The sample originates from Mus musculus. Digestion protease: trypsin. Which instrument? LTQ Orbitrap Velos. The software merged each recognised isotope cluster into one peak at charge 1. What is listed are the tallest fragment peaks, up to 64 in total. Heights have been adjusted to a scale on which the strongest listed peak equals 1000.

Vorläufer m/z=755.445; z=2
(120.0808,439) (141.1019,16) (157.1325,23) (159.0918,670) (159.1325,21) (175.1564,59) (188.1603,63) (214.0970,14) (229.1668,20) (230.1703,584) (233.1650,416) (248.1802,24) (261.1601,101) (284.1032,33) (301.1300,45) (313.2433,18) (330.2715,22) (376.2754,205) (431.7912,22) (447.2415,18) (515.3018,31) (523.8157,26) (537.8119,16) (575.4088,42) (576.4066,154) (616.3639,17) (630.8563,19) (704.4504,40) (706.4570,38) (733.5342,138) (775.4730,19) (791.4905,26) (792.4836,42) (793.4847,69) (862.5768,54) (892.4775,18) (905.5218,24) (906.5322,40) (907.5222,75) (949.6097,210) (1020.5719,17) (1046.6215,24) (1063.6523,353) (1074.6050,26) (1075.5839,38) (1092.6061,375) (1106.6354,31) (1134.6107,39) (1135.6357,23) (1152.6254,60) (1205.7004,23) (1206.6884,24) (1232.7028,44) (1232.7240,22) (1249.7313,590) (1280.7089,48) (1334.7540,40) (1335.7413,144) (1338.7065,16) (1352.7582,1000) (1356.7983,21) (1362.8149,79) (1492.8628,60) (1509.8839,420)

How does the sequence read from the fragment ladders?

The 2+ precursor ion, m/z 755.445, has neutral mass 1508.875 Da.

y-ion series, C-terminus onward, starting at 19.018 (water plus a proton):
y1 376.2754: +357.2576 = K(+229.16)
y2 733.5342: +357.2588 = K(+229.16)
y3 862.5768: +129.0426 = E
y4 949.6097: +87.0329 = S
y5 1063.6523: +114.0426 = N
y6 1249.7313: +186.0790 = W
y7 1362.8149: +113.0836 = L/I
From the last y ion to the intact peptide (MH+): 147.07 = F

Reading the b ions from the N-terminus, with a proton (1.007) as the start:
b2 261.1601: +260.1528 = perhaps F + L/I (order unknown)
b3 447.2415: +186.0814 = W
b(n) 1134.6107: +687.3692 = a stretch of undetermined residues
The gap from the last b ion to the whole peptide (MH+, less water) is 357.26, which corresponds to K(+229.16)

The peptide in the match is FIWNSEK[TMT6plex]K[TMT6plex], at 1508.876 Da by calculation. Telling L from I takes more than these masses.

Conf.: 99%
Ions assigned:
120.0808 imm F
159.0918 imm W
230.1703 cleaved tag
233.1650 a2
261.1601 b2
301.1300 internal WN
376.2754 y1
447.2415 b3
523.8157 y5-NH3++
616.3639 y6-H2O++
733.5342 y2
862.5768 y3
949.6097 y4
1046.6215 y5-NH3
1063.6523 y5
1134.6107 b7
1232.7028 y6-NH3
1249.7313 y6
1362.8149 y7
1509.8839 precursor